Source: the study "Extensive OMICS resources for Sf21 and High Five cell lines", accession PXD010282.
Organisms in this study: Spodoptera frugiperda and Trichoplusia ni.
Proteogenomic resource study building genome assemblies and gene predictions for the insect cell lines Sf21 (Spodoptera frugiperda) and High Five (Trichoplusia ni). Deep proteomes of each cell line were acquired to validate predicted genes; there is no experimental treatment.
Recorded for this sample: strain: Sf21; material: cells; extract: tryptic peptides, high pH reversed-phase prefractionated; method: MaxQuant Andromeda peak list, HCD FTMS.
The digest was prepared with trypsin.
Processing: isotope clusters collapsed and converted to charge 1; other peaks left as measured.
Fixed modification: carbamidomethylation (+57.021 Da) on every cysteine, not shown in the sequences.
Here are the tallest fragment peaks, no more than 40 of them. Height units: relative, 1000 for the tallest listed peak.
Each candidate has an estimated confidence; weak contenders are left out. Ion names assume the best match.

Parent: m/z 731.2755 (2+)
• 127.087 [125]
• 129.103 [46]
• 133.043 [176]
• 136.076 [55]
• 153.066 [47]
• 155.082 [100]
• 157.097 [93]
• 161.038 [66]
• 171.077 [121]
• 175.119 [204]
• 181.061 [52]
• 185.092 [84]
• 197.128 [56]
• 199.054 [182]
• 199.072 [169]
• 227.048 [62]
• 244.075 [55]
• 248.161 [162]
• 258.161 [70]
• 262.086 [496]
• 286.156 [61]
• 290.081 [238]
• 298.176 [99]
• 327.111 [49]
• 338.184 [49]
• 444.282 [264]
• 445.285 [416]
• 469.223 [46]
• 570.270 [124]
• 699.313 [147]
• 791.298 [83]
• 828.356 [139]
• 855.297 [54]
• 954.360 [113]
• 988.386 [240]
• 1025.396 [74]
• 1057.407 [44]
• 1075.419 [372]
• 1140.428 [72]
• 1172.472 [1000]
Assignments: 133.043 (a1), 136.076 (Imm-Y), 157.097 (int. PS-CO), 175.119 (y1), 185.092 (int. PS), 262.086 (a2), 290.081 (b2), 338.184 (y2), 469.223 (y3), 570.270 (y4), 699.313 (y5), 828.356 (y6), 988.386 (y7), 1057.407 (y8-H2O), 1075.419 (y8), 1172.472 (y9)
Peptide: CEPSCEETMYR 0.99
Modified residues: only the fixed ones
Formula: C57H88N16O23S3
Theoretical neutral mass: 1460.5370 Da
Mass error: -0.4 ppm
Matched intensity: 57%
Cleavages seen: 9 of 10
From protein: LOW QUALITY PROTEIN: enhancer of mRNA-decapping protein 4 (LOC118273582, A0A9R0ENE5)
Protein positions: 413-423
Precursor neutral mass: 1460.536 Da
Residues the ladder does not order: C1-E2